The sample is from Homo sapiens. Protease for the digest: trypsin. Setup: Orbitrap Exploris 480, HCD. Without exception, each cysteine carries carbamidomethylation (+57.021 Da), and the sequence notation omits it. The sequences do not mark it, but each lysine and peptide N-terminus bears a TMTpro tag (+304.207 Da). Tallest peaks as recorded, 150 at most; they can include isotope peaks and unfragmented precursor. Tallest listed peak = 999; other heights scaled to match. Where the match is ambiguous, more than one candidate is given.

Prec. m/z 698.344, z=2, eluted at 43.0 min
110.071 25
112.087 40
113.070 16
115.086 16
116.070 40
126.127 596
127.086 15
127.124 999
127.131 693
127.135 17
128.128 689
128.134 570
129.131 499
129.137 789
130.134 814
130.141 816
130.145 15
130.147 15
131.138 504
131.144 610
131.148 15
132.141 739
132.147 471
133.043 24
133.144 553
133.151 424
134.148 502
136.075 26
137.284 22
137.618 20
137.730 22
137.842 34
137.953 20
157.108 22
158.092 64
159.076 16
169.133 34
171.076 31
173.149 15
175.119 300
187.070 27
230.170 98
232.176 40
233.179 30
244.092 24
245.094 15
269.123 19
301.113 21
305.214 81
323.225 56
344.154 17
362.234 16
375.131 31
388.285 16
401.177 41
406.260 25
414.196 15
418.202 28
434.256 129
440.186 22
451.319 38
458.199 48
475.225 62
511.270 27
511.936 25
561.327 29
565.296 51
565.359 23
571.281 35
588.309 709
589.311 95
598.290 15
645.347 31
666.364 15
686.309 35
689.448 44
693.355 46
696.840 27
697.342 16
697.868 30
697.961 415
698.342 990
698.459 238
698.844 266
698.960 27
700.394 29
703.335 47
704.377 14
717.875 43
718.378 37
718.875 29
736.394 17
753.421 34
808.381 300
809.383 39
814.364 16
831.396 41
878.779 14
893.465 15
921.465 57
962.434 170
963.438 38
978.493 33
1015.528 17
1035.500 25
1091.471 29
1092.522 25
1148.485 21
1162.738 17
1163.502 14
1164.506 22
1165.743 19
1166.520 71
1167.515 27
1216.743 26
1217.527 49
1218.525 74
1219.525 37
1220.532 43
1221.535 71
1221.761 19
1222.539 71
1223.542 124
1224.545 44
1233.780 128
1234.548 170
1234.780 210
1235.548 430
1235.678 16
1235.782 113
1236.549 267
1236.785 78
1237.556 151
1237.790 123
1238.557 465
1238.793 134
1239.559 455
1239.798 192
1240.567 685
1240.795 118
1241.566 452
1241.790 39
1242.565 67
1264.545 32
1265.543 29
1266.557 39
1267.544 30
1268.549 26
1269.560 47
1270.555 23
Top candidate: EMQDLGGGER
Posterior probability: 99%
Close rivals: n/a
Mods: only the fixed ones
Molecular formula: C50[13C]7H95N15[15N]2O21S
Theoretical neutral mass: 1394.6785 Da
Explained intensity: 66%
Protein match: Desmoglein-1 (DSG1, Q02413)
Peaks accounted for: imm. R-NH3 112.087 | tag reporter 126.127 | tag reporter 127.124 | tag reporter 127.131 | tag reporter 127.135 | tag reporter 128.128 | tag reporter 128.134 | tag reporter 129.131 | tag reporter 129.137 | tag reporter 130.134 | tag reporter 130.141 | tag reporter 130.145 | tag reporter 130.147 | tag reporter 131.138 | tag reporter 131.144 | tag reporter 131.148 | tag reporter 132.141 | tag reporter 132.147 | tag reporter 133.144 | tag reporter 133.151 | tag reporter 134.148 | y1-H2O 157.108 | y1-NH3 158.092 | y1 175.119 | int. GGE 244.092 | int. GGGE 301.113 | intact tag 305.214 | y3-NH3 344.154 | int. MQD 375.131 | y4-NH3 401.177 | a1 406.260 | int. QDLG 414.196 | y4 418.202 | b1 434.256 | y5-NH3 458.199 | y5 475.225 | b2 565.296 | y6-NH3 571.281 | y6 588.309 | y6 iso1 589.311 | y7-NH3 686.309 | b3 693.355 | prec 2+ 698.342 | prec 2+ iso1 698.844 | y7 703.335 | b4 808.381 | b4 iso1 809.383 | y8-NH3 814.364 | y8 831.396 | a5 893.465 | b5 921.465 | y9 962.434 | y9 iso1 963.438 | b6 978.493 | b7 1035.500 | b8 1092.522